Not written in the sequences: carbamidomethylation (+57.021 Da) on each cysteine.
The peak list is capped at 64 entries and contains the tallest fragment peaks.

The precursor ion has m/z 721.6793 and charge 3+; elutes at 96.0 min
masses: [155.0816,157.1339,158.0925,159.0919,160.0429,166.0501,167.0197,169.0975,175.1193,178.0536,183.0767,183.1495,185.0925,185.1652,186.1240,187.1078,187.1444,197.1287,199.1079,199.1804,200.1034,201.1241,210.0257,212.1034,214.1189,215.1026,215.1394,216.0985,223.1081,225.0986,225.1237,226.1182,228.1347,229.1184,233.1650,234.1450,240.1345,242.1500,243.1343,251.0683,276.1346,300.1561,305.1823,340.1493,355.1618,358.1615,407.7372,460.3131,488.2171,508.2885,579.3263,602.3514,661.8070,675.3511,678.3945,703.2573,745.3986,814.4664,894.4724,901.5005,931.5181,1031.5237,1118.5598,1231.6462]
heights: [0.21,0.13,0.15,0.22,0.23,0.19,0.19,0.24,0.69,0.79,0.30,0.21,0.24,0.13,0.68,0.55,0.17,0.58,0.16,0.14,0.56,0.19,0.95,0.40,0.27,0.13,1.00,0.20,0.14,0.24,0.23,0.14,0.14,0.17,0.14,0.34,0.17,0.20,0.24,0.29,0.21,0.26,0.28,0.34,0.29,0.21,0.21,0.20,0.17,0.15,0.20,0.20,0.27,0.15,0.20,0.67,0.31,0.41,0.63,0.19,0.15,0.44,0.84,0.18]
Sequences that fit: {"EIDVDGDGMISHSEVAGYLR": "90%"}
Mass error: +9.7 ppm
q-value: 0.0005
Residues the ladder does not order: E1-I2, V4-M9, S13-E14, G17-L19
Fragment matches:
y1-NH3	158.0925
y1	175.1193
a2	215.1394
b2-H2O	225.1237
VAG internal	228.1347
b2	243.1343
EVA internal	300.1561
b3-H2O	340.1493
b3	358.1615
y4	508.2885
y5	579.3263
y6	678.3945
y8	894.4724
y9	1031.5237
y10	1118.5598
y11	1231.6462

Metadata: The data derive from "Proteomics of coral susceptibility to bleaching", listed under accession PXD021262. Conditions of this sample: organism: Montipora capitata; material: coral tissue and skeletal matrix. The protease used was trypsin. Instrument: Q Exactive; fragmentation: HCD.